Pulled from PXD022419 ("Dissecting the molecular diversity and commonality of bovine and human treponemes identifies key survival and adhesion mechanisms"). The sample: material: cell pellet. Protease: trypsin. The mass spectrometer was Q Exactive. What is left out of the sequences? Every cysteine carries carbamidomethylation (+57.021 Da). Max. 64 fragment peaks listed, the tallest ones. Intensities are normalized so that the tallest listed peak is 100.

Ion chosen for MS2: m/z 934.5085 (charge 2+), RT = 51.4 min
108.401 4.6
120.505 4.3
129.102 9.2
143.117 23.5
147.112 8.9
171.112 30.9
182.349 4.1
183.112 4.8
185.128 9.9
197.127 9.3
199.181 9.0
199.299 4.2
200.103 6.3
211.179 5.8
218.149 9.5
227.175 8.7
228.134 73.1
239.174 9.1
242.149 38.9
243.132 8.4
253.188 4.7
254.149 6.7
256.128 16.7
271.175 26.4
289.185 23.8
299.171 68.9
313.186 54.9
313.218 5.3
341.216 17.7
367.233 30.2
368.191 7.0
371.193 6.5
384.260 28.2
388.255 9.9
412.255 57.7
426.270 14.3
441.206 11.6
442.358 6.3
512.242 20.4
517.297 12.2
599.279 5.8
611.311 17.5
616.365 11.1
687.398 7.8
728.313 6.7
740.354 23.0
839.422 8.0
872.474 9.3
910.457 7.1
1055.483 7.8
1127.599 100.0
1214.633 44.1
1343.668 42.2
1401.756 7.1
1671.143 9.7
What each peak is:
ion	m/z
y1 +K	147.112
y2 +A	218.149
y3 +A	289.185
y4 +V	388.255
y5 +E	517.297
y6 +V	616.365
y7 +A	687.398
y9 +GQ	872.474
y12 +PAS	1127.599
y13 +S	1214.633
y14 +E	1343.668
b2 +AV	171.112
b3 +G	228.134
b4 +A	299.171
b5 +L	412.255
y1-H2O	129.102
y3-H2O	271.175
a2	143.117
a5	384.260
AL internal	185.128
LI-CO internal	199.181
QA internal	200.103
LI internal	227.175
GAL internal	242.149
IE internal	243.132
SPA internal	256.128
VGAL internal	341.216
EVAA internal	371.193
PASGQ internal	441.206
PASGQA internal	512.242
Proposed peptide: AVGALIESPASGQAVEVAAK
Posterior probability: 99%
Modifications: none
Elemental formula: C81H138N22O28
Matched intensity: 74%
Protein: Asparagine--tRNA ligase (asnS, A0AA87TEW4)
Residues: 76-95
Neutral mass: 1867.002 Da
Order taken from the database: A1-V2, P9-S11, G12-Q13